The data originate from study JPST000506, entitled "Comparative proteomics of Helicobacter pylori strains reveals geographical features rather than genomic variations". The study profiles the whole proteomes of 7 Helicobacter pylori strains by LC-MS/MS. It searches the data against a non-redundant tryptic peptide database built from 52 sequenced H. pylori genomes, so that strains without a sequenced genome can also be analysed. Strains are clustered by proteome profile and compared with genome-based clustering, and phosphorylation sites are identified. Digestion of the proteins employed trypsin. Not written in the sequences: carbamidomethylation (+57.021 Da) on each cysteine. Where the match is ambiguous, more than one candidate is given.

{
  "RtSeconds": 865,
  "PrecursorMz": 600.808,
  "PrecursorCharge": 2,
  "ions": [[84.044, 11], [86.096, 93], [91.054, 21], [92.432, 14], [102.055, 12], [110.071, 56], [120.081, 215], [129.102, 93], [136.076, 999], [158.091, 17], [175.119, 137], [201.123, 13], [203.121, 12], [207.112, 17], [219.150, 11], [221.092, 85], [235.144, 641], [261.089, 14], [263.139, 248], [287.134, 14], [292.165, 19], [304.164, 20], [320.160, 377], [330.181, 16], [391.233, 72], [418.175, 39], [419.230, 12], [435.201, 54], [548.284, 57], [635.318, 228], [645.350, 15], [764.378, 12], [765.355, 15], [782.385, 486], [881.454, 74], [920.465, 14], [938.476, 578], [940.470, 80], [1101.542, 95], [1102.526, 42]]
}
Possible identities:
#1 VYGVFSIMER (99%)
Elemental formula: C55H85N13O15S
Theoretical neutral mass: 1199.6009 Da
Bond coverage: 9 of 9
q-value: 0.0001
Taxon: Helicobacter pylori
Residues the ladder does not order: none
Peak labels: 84.044: immonium E-H2O | 86.096: immonium L/I | 102.055: immonium E | 120.081: immonium F | 136.076: immonium Y | 158.091: y1-NH3 | 175.119: y1 | 201.123: internal-SI | 221.092: internal-YG | 235.144: a2 | 261.089: internal-ME | 263.139: b2 | 287.134: y2-NH3 | 292.165: a3 | 304.164: y2 | 320.160: b3 | 391.233: a4 | 418.175: y3-NH3 | 419.230: b4 | 435.201: y3 | 548.284: y4 | 635.318: y5 | 764.378: y6-H2O | 765.355: y6-NH3 | 782.385: y6 | 881.454: y7 | 920.465: y8-H2O | 938.476: y8 | 1101.542: y9